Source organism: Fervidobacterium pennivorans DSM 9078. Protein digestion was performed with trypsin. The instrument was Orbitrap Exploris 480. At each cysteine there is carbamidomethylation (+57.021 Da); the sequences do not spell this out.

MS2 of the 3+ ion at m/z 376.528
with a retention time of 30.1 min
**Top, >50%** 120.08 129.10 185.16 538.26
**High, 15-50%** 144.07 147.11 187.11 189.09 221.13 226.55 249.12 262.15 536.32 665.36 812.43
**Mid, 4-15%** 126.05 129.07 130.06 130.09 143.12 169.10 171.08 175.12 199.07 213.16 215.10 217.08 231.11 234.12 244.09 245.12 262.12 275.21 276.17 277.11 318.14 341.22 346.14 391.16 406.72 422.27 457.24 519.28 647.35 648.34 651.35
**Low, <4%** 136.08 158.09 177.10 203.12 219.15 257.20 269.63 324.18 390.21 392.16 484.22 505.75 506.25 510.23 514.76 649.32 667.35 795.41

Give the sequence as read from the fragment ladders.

The precursor's neutral mass is 1126.562 Da, given m/z 376.528 and charge 3+.

From a start of water plus a proton (19.018), the y ions read from the C-terminal end:
y1 147.11: +128.09 = K
y2 275.21: +128.10 = K
y3 422.27: +147.06 = F
y4 536.32: +114.05 = N
y5 665.36: +129.04 = E
y6 812.43: +147.07 = F
Difference between MH+ and the last y ion: 315.14 = perhaps E + W (order unknown)

Sequence with mass gaps: (315.14 Da)FENFKK.

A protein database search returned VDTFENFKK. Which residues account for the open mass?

315.14: VDT, 315.143 by calculation
The peptide's calculated mass is 1126.566 Da.

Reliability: 99%
Annotation: 120.08 (Imm-F), 129.10 (y1-H2O), 130.09 (y1-NH3), 147.11 (y1), 187.11 (a2), 215.10 (b2), 257.20 (y2-H2O), 275.21 (y2), 324.18 (y5-H2O^2+), 390.21 (int. NFK), 391.16 (int. FEN), 406.72 (y6^2+), 422.27 (y3), 457.24 (y7^2+), 505.75 (y8-H2O^2+), 506.25 (y8-H2O^2+ iso1), 514.76 (y8^2+), 536.32 (y4), 647.35 (y5-H2O), 665.36 (y5), 795.41 (y6-NH3), 812.43 (y6)